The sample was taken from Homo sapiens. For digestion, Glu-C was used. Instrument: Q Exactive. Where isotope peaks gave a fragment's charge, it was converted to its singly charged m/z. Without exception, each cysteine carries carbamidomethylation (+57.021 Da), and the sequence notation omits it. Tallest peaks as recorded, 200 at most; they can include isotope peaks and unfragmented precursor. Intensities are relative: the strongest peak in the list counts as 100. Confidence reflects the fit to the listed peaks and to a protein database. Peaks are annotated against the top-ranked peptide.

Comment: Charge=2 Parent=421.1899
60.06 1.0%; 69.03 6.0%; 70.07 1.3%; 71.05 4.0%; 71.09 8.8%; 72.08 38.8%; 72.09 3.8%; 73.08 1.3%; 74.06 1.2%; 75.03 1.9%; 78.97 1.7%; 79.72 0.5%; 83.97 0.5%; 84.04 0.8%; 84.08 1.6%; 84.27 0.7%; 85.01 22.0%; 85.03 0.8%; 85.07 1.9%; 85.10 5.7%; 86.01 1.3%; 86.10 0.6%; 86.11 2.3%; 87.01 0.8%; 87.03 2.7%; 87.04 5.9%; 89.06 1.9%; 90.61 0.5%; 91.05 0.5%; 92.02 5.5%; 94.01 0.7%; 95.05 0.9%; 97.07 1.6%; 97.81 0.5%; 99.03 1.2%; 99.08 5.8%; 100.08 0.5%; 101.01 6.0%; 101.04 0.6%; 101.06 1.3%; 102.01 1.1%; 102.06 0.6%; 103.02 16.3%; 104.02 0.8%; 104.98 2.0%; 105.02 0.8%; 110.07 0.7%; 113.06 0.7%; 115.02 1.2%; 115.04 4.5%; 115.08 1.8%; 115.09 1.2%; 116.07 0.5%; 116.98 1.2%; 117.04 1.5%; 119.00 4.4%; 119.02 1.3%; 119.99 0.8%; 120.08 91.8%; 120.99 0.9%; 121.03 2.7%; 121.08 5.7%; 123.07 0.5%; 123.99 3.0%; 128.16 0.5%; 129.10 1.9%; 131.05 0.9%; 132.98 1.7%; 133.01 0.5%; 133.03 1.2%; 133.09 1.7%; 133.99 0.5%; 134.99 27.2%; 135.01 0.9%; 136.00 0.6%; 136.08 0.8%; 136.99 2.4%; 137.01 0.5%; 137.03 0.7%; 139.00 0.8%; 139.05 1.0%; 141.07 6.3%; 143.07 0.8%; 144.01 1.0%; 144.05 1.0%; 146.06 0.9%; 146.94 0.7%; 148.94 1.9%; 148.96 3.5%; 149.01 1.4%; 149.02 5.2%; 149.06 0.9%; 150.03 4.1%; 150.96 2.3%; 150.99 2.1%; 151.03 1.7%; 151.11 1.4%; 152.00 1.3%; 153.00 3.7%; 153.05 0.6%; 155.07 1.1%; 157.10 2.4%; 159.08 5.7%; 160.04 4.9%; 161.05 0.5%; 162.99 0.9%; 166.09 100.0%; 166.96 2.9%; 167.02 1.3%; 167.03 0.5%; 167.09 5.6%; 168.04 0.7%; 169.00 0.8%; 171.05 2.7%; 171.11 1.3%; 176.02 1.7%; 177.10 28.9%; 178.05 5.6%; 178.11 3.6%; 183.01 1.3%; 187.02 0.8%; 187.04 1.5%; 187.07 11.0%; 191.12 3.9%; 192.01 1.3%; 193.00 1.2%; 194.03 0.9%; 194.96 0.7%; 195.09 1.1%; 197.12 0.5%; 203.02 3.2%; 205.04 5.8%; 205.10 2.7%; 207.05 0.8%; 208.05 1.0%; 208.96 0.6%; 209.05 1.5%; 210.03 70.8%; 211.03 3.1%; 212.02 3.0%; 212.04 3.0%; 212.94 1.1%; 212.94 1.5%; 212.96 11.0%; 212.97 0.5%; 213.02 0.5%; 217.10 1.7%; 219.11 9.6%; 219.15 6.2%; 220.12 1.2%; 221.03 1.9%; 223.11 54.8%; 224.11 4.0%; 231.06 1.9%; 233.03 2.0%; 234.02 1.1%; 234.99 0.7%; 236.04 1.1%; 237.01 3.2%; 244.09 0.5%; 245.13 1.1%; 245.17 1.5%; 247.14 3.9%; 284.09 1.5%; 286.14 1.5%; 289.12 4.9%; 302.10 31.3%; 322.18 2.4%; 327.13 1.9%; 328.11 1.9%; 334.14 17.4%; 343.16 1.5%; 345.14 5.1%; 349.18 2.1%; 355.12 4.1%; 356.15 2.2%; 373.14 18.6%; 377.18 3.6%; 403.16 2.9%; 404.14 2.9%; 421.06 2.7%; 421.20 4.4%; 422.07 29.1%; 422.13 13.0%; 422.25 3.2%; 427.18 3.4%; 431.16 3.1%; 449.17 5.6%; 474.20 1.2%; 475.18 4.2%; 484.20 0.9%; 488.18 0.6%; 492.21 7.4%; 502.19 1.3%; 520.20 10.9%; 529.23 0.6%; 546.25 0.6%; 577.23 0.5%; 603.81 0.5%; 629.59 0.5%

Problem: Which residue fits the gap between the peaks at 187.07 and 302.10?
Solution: With a residue mass of 115.03, aspartate (D) matches the gap of 115.03.

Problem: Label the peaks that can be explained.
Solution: 166.09 = y1 +F, 223.11 = y2 +G, 322.18 = y3 +V, 187.07 = b2 +AD, 302.10 = b3 +D, 373.14 = b4 +A, 520.20 = b5 +F, 205.10 = y2-18, 284.09 = b3-18, 355.12 = b4-18, 502.19 = b5-18, 159.08 = a2, 345.14 = a4, 492.21 = a5, 129.10 = internal-VG-28, 157.10 = internal-VG, 191.12 = internal-AF-28, 219.11 = internal-AF, 219.15 = internal-FV-28, 231.06 = internal-DD, 247.14 = internal-FV, 334.14 = internal-DAF, 449.17 = internal-DDAF, 72.08 = imm. V, 120.08 = imm. F, 73.08 = imm. V isotope, 121.08 = imm. F isotope, 220.12 = internal-AF isotope, 224.11 = y2 isotope

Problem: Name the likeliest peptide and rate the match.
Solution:
1. ADDAFVGF - confident

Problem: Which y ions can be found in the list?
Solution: y1, y2 and y3.

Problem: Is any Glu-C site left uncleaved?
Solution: No missed sites.

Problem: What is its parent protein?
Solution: Serine/threonine-protein kinase Sgk3 (SGK3, Q96BR1), residues 478 to 485.